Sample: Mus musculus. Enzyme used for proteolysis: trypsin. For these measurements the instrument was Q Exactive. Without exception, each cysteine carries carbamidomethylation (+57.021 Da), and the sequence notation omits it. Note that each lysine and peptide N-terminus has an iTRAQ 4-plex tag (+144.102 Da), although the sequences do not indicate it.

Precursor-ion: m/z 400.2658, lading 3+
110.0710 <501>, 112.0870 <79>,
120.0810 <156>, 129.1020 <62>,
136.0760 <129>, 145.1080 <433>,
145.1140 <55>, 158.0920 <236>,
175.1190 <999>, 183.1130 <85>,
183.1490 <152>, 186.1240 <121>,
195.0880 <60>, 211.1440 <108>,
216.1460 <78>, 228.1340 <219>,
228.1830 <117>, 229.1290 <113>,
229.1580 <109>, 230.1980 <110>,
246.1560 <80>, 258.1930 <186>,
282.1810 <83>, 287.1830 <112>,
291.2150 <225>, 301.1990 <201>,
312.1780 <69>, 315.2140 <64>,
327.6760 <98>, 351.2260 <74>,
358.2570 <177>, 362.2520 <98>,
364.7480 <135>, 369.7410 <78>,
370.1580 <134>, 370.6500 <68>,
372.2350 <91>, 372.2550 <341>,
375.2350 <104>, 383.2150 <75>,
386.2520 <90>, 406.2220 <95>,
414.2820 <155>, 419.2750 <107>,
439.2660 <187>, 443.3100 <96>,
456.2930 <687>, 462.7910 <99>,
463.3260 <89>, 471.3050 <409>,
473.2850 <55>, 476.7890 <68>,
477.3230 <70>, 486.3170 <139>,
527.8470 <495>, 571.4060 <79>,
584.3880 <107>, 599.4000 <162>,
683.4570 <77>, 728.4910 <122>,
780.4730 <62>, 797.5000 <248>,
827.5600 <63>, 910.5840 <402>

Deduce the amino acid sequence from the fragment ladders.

For precursor m/z 400.2658 and charge 3+: neutral mass 1197.776 Da.

The y ladder begins at 19.018 (water plus a proton) and is read from the C-terminus:
y1 175.1190: +156.1012 = R
y2 246.1560: +71.0370 = A
y4 456.2930: +210.1370 = possibly L/I + P (order not shown)
y5 728.4910: +272.1980 = K(+144.10)
y6 827.5600: +99.0690 = V
Last y ion to whole peptide (MH+): 371.22 = possibly A + R, or L/I + N, or Q + V, after taking off the terminal +144.10 (order not shown)

b ladder from the N-terminus, baseline proton = 1.007:
b1 258.1930: +257.1857 = L/I with the terminal +144.10
b2 372.2350: +114.0420 = N
b3 471.3050: +99.0700 = V

Reading, N- to C-terminus: LNVK[gap 210.1370]AR (unresolved stretches are given as masses). Read L as L or I.

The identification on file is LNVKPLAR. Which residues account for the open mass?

PL weighs 210.137, for the gap of 210.1370.
Peptide mass: 1197.780 Da (calculated).

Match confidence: 99%
What each peak is:
- y1, 175.1190
- y4, 456.2930
- tag ion, 145.1080
- b3, 471.3050
- b4 2+, 372.2550
- y1-NH3, 158.0920
- y4-NH3, 439.2660
- b1, 258.1930
- y6 2+, 414.2820
- NVK internal, 486.3170
- y5 2+, 364.7480
- y5, 728.4910
- y2-NH3, 229.1290
- a1, 230.1980
- y7-NH3 2+, 462.7910
- a3, 443.3100
- b2, 372.2350
- PLA internal, 282.1810
- y2, 246.1560
- imm(R-NH3), 112.0870
- b6 2+, 477.3230
- y6, 827.5600